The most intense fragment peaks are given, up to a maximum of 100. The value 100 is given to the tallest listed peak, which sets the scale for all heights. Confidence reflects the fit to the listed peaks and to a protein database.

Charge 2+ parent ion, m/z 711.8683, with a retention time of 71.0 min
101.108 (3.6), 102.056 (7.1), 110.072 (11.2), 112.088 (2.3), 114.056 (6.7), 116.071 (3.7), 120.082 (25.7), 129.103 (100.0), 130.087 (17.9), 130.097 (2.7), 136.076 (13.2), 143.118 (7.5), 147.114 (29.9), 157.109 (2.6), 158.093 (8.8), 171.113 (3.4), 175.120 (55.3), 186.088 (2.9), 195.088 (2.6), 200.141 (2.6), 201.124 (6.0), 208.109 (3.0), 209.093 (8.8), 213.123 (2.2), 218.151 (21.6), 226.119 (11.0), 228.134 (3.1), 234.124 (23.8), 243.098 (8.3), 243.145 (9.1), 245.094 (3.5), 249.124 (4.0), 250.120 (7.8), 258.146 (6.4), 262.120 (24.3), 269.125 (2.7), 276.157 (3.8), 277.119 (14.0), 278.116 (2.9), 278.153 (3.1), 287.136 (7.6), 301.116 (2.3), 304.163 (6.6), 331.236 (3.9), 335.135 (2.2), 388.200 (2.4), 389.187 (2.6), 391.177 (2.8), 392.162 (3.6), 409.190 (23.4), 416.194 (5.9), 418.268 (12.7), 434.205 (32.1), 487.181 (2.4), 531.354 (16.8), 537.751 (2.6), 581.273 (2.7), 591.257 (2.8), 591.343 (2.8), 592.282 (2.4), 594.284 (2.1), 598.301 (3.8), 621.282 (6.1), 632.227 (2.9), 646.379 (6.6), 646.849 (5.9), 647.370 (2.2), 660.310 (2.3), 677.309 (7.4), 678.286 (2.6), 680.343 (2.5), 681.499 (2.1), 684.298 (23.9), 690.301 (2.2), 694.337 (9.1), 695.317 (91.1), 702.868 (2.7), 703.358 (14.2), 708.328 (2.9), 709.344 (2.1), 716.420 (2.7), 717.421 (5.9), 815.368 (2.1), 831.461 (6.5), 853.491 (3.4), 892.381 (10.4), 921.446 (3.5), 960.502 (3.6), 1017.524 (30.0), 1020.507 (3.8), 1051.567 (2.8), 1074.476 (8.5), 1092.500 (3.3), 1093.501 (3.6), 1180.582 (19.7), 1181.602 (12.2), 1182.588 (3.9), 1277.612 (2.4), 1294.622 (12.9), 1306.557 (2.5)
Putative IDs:
* KNYGENADLSLAK - 99%
Modified residues: none; Share of listed intensity explained: 42%; Bonds covered: 12 of 12; Source protein: [F-actin]-monooxygenase MICAL2 (MICAL2, O94851); Position in protein: 634-646; Residues whose order the peaks leave open: none
Peak annotations: 147.114 y1 | 218.151 y2 | 331.236 y3 | 418.268 y4 | 531.354 y5 | 646.379 y6 | 717.421 y7 | 831.461 y8 | 960.502 y9 | 1017.524 y10 | 1180.582 y11 | 1294.622 y12 | 243.145 b2 | 592.282 b5 | 389.187 b7++ | 892.381 b8 | 1092.500 b10 | 129.103 y1-H2O | 130.087 y1-NH3 | 200.141 y2-H2O | 201.124 y2-NH3 | 1277.612 y12-NH3 | 226.119 b2-NH3 | 388.200 b3-H2O | 1074.476 b10-H2O | 537.751 b10-H2O++ | 594.284 b11-H2O++ | 101.108 a1 | 702.868 prec-H2O++ | 703.358 prec-NH3++ | 301.116 int. GEN | 335.135 int. NYG | 102.056 imm(E) | 136.076 imm(Y) | 1093.501 b10 13C

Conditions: Species sampled: Homo sapiens. Sample details: material: cell line; strain: IOSE397. Protein cleavage by trypsin. Fragment ions were generated by HCD.